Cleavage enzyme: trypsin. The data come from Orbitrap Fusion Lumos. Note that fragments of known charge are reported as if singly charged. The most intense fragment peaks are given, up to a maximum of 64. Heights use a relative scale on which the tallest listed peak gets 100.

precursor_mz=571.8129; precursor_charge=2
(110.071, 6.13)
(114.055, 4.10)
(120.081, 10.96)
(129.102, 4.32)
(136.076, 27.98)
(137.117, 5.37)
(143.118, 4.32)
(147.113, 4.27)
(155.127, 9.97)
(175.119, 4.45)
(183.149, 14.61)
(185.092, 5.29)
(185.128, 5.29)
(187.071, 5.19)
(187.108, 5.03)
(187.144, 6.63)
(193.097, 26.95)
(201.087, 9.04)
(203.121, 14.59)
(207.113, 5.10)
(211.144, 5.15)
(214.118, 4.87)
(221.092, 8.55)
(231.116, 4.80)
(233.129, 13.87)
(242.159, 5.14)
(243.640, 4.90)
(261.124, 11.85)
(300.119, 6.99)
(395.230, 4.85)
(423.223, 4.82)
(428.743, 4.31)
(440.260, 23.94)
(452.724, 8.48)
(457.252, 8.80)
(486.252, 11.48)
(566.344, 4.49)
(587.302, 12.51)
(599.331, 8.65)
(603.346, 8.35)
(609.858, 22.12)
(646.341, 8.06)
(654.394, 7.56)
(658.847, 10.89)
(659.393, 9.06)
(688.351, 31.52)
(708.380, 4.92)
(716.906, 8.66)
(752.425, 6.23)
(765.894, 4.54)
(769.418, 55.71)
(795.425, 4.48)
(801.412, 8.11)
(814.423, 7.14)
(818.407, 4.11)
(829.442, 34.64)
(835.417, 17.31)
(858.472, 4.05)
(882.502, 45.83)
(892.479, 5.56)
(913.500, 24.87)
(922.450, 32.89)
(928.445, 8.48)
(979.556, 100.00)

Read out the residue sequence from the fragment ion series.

Converting the precursor at m/z 571.8129 (2+) to neutral mass gives 1141.611 Da.

y ladder, read from the C-terminal end, beginning with water plus a proton (19.018):
y1 155.127: +136.109 = K(+8.01)
y2 242.159: +87.032 = S
y4 440.260: +198.101 = maybe P + T; order not shown
y6 654.394: +214.134 = maybe L/I + T; order not shown
y7 769.418: +115.024 = D
y8 882.502: +113.084 = L/I
y9 979.556: +97.054 = P
Whole peptide (MH+) minus the last y ion: 163.06 = Y

So far the sequence reads YPLD{214.134}{198.101}SK(+8), with masses in place of the unread parts. Mass does not tell L from I, so L stands for either.

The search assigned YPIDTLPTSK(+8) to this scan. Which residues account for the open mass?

- TL: calculated 214.132, observed 214.134
- PT: calculated 198.100, observed 198.101
Its calculated mass is 1141.611 Da, and the precursor gives 1141.611.

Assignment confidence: 99%
Marked peaks: 136.076 (Y immonium); 137.117 (y(1)-H2O); 155.127 (y(1)); 233.129 (a(2)); 242.159 (y(2)); 261.124 (b(2)); 440.260 (y(4)); 654.394 (y(6)); 769.418 (y(7)); 882.502 (y(8)); 979.556 (y(9))